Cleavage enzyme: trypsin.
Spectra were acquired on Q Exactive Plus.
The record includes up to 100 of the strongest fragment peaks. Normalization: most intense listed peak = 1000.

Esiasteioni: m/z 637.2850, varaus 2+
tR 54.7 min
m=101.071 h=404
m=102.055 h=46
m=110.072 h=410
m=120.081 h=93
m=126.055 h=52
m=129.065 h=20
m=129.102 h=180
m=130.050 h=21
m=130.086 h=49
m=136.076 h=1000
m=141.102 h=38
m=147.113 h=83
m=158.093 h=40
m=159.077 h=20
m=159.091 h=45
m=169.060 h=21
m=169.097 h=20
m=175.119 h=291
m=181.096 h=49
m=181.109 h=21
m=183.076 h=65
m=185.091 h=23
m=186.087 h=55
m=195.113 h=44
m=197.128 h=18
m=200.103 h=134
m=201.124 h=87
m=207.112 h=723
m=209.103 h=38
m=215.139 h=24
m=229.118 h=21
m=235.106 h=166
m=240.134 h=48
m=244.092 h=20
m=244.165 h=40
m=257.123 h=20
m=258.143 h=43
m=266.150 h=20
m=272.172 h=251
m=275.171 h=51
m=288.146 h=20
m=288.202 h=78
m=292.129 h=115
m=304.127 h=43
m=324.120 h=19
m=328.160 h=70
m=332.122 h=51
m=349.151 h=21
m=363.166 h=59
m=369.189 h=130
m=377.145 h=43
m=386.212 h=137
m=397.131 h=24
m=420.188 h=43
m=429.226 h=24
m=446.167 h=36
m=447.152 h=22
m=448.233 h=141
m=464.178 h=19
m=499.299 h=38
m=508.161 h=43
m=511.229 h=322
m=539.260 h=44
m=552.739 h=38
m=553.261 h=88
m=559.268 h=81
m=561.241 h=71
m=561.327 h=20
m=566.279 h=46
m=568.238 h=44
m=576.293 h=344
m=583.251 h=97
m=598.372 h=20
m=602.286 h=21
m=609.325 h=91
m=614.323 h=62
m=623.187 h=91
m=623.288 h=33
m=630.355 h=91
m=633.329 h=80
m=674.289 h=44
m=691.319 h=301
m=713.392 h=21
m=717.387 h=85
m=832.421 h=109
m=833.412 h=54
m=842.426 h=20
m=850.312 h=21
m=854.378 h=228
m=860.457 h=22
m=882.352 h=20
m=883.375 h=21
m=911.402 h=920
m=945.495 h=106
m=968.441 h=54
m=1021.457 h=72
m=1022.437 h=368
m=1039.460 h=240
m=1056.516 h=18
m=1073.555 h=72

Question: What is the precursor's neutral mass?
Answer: 1272.555 Da, the result of (m/z minus 1.00728) times 2.

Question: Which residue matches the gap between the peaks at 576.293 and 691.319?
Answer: The observed gap, 115.026, agrees with the residue mass of aspartate (D), 115.027.

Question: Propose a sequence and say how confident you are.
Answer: AYQGYDQC(cam)LR [99%]

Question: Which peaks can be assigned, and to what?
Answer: 136.076 -> imm. Y | 911.402 -> y7 | 207.112 -> a2 | 101.071 -> imm. Q | 1022.437 -> y8-NH3 | 576.293 -> y4 | 511.229 -> y8-H2O++ | 691.319 -> y5 | 175.119 -> y1 | 1039.460 -> y8 | 854.378 -> y6 | 235.106 -> b2 | 448.233 -> y3 | 292.129 -> int YQ | 583.251 -> b5 | 559.268 -> y4-NH3 | 288.202 -> y2 | 1021.457 -> y8-H2O | 363.166 -> b3 | 186.087 -> int QG | 674.289 -> y5-NH3 | 420.188 -> b4 | 158.093 -> y1-NH3 | 349.151 -> int YQG | 244.092 -> int DQ | 464.178 -> int QGYD

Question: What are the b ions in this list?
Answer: b2, b3, b4 and b5.

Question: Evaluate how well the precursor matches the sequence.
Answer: Calc. m/z 637.2851, error -0.2 ppm.